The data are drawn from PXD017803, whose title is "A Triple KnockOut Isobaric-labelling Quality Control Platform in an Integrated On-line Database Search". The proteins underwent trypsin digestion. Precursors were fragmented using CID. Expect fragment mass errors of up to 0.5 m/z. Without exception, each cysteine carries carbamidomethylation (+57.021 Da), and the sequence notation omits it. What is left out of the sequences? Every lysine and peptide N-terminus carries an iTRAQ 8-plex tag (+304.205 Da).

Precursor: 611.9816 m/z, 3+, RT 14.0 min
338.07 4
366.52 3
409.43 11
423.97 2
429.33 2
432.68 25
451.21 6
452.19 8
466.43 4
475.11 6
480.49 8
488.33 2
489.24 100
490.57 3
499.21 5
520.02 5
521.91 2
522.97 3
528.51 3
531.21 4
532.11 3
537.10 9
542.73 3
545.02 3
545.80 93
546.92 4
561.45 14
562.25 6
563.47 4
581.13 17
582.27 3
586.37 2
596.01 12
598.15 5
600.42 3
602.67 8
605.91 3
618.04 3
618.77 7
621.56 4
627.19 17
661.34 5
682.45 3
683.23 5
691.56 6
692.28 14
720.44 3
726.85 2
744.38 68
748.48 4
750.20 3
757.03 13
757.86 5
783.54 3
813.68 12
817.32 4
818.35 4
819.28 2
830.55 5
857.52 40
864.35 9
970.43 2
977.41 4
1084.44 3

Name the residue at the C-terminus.
It is arginine (R).

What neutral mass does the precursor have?
From (m/z − 1.00728) × 3 we get 1832.923 Da.

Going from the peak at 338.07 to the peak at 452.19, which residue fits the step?
The difference is 114.12, which corresponds to asparagine (N), residue mass 114.04.

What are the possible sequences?
1) DTTQNLLYENYR | 0.99

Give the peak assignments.
338.07	y2
429.33	y6++
432.68	b5++
452.19	y3
489.24	b6++
537.10	b7-H2O++
542.73	y8++
545.80	b7++
581.13	y4
582.27	y4 isotope
627.19	b8++
692.28	b9++
744.38	y5
857.52	y6
864.35	b5
970.43	y7
977.41	b6
1084.44	y8

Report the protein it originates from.
Seventh homolog of septin 1 (SHS1, Q07657), residues 322 to 333.

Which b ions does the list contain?
b5, b6, b7, b8 and b9.

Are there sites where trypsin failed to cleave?
None.